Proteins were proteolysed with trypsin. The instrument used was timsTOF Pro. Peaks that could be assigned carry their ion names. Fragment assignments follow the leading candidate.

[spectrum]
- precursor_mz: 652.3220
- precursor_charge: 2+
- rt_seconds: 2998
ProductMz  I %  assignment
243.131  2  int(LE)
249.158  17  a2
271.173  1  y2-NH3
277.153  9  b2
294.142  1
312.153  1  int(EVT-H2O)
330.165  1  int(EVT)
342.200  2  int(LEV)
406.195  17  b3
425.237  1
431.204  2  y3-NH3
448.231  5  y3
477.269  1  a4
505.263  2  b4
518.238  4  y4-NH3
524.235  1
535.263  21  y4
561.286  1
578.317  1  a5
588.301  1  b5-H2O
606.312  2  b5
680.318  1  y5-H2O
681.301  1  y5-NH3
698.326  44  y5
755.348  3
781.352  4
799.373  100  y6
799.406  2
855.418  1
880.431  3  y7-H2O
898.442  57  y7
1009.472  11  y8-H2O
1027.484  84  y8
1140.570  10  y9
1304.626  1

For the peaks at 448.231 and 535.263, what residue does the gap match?
Subtraction gives 87.032, which matches the residue mass of serine (S) (87.032).

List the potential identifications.
  YLEVTYSC(cam)IR - 99%

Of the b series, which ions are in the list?
b2, b3, b4 and b5.

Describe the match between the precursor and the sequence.
We calculate m/z 652.3212, so the error is +1.2 ppm.

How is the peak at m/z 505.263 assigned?
m/z 505.263 represents b4, namely the first 4 residues (YLEV), charge 1+.